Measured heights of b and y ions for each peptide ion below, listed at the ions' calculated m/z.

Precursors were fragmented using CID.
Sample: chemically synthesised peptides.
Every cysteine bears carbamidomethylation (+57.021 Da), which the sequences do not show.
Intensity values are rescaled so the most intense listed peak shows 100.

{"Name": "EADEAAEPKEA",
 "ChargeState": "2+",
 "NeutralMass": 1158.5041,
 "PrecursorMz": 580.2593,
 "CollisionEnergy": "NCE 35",
 "moz": [201.087,219.098,316.114,347.193,444.245,445.157,471.214,480.219,515.738,516.194,535.735,573.288,587.231,644.325,716.273,813.326,941.421,959.432,1070.464],
 "intensity": [13,2,4,4,100,23,3,7,2,14,47,8,3,18,77,5,12,29,2],
 "annotation": ["b2","y2","b3","y3","y4","b4","b9(2+)","y9(2+)","y10(2+)","b5","b10(2+)","y5","b6","y6","b7","b8","b9","y9","b10"]}

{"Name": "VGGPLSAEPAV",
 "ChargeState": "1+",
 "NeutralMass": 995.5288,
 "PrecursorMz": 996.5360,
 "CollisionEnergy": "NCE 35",
 "moz": [415.219,424.255,511.287,573.288,582.325,711.367,783.425,808.420,840.446,879.457,897.468],
 "intensity": [3,4,7,3,11,100,13,9,17,52,6],
 "annotation": ["y4","b5","b6","y6","b7","b8","y8","b9","y9","b10","y10"]}

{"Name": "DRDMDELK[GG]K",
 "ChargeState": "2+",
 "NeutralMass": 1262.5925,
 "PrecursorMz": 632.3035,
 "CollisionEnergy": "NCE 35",
 "moz": [272.135,387.162,389.251,438.182,502.335,518.203,559.251,574.790,746.404,762.272,875.356,877.445,992.472,1117.494],
 "intensity": [6,15,28,1,27,36,15,100,6,29,40,17,6,36],
 "annotation": ["b2","b3","y2","b7(2+)","y3","b4","b8(2+)","y8(2+)","y5","b6","b7","y6","y7","b8"]}

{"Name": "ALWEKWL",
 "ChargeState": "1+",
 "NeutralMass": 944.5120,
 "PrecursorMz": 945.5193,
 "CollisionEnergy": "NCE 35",
 "moz": [318.181,371.208,446.276,500.250,575.319,628.345,761.398,814.425],
 "intensity": [2,8,7,35,4,24,6,100],
 "annotation": ["y2","b3","y3","b4","y4","b5","y5","b6"]}

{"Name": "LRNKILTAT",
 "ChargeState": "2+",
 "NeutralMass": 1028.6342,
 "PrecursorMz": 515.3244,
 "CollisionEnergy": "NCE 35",
 "moz": [191.103,256.669,270.192,292.150,313.211,369.753,384.235,405.234,420.277,455.795,458.782,625.414,646.413,738.498,760.456,839.546,910.583],
 "intensity": [4,1,6,4,2,14,6,15,32,100,2,25,2,45,3,5,4],
 "annotation": ["y2","b4(2+)","b2","y3","b5(2+)","b6(2+)","b3","y4","b7(2+)","b8(2+)","y8(2+)","b5","y6","b6","y7","b7","b8"]}

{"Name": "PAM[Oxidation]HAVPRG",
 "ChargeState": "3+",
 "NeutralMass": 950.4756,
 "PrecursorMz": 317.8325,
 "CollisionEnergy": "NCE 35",
 "moz": [165.100,169.097,227.099,250.153,262.618,312.152,329.193,360.679,392.200,428.262,453.191,499.299,524.229],
 "intensity": [4,4,35,2,57,30,100,4,19,90,22,17,12],
 "annotation": ["y3(2+)","b2","b4(2+)","y5(2+)","b5(2+)","b6(2+)","y3","b7(2+)","y7(2+)","y4","b4","y5","b5"]}

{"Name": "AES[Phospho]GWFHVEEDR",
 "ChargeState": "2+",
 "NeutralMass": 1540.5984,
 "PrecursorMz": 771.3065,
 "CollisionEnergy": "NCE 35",
 "moz": [290.146,368.085,392.683,419.188,425.107,466.217,497.695,548.231,559.257,562.216,587.767,611.186,626.737,647.299,671.267,684.251,735.788,758.255,784.358,895.313,931.427,994.382,1117.506,1123.424,1174.528,1252.467,1367.494],
 "intensity": [28,6,3,25,5,6,1,49,9,3,100,14,8,39,46,4,9,7,54,11,70,16,10,7,44,11,17],
 "annotation": ["y2","b3","y6(2+)","y3","b4","y7(2+)","b8(2+)","y4","y8(2+)","b9(2+)","y9(2+)","b5","b10(2+)","y5","y10(2+)","b11(2+)","y11(2+)","b6","y6","b7","y7","b8","y8","b9","y9","b10","b11"]}

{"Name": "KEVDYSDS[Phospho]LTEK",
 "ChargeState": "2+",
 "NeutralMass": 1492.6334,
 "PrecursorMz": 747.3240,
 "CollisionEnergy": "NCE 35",
 "moz": [258.145,276.155,357.213,377.203,472.240,490.287,559.226,618.755,635.304,657.286,674.271,683.276,722.336,837.362,859.344,1004.361,1022.408,1137.435,1218.493,1236.503,1347.535,1365.546],
 "intensity": [3,3,5,5,19,6,100,26,16,8,5,10,2,13,10,3,14,5,1,5,5,3],
 "annotation": ["b2","y2","b3","y3","b4","y4","b9(2+)","y10(2+)","b5","y5","b11(2+)","y11(2+)","b6","b7","y7","b8","y8","y9","b10","y10","b11","y11"]}

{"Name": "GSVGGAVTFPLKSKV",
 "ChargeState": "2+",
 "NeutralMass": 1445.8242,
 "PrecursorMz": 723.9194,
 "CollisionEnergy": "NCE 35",
 "moz": [246.181,301.151,333.213,358.172,409.760,429.209,460.284,461.308,509.818,528.278,545.337,573.848,574.392,601.332,602.358,629.325,651.893,665.380,671.445,695.409,776.394,818.513,873.446,919.561,986.531,1018.630,1089.667,1114.625,1146.688,1201.658,1203.710],
 "intensity": [6,2,11,3,2,6,3,15,29,12,8,15,13,14,52,9,49,65,90,29,19,45,5,100,12,54,12,16,13,25,38],
 "annotation": ["y2","b4","y3","b5","y7(2+)","b6","y8(2+)","y4","y9(2+)","b7","y10(2+)","y11(2+)","y5","b13(2+)","y12(2+)","b8","y13(2+)","b14(2+)","y6","y14(2+)","b9","y7","b10","y8","b11","y9","y10","b12","y11","b13","y12"]}

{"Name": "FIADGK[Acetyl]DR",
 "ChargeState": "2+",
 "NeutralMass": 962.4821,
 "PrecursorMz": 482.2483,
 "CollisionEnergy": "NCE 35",
 "moz": [175.119,261.160,290.146,316.654,332.197,352.172,408.714,447.224,460.251,504.245,517.273,632.300,674.351,703.337,789.378,816.421],
 "intensity": [1,30,1,2,7,3,3,5,3,1,8,15,1,100,2,2],
 "annotation": ["y1","b2","y2","y5(2+)","b3","y6(2+)","y7(2+)","b4","y3","b5","y4","y5","b6","y6","b7","y7"]}

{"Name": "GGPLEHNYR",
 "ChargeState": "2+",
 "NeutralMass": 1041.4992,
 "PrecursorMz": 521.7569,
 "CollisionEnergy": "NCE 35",
 "moz": [175.119,212.103,295.146,325.187,338.182,416.209,452.225,454.230,464.735,493.246,589.284,591.289,705.331,718.327,831.411,868.395,928.464],
 "intensity": [2,11,2,5,8,2,22,9,100,11,78,12,5,54,11,5,1],
 "annotation": ["y1","b3","y4(2+)","b4","y2","y6(2+)","y3","b5","y7(2+)","y8(2+)","y4","b6","b7","y5","y6","b8","y7"]}

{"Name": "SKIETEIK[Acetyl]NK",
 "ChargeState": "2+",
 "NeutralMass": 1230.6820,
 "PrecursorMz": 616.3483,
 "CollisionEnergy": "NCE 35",
 "moz": [216.134,261.156,329.218,431.261,458.261,543.295,544.345,559.309,572.832,673.388,688.351,774.436,801.435,903.478,971.541,1016.562,1085.584],
 "intensity": [21,8,21,16,13,1,21,6,16,14,7,44,12,75,16,100,6],
 "annotation": ["b2","y2","b3","y3","b4","b9(2+)","y4","b5","y9(2+)","y5","b6","y6","b7","y7","b8","y8","b9"]}